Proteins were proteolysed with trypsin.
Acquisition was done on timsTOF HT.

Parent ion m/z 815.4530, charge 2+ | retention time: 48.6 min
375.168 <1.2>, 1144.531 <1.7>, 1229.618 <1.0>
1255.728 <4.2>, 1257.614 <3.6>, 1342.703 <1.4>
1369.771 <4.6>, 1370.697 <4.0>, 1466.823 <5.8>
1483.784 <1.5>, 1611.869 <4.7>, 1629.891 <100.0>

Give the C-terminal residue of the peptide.
Lysine, i.e. K.

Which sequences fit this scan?
YPNPSKDEVNILLK
Assignment confidence: 0.99

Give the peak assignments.
1629.891 = parent | 1466.823 = y13 | 1369.771 = y12 | 1255.728 = y11 | 1370.697 = b12 | 1257.614 = b11 | 1144.531 = b10 | 1483.784 = b13 | 1342.703 = a12 | 375.168 = b3 | 1229.618 = a11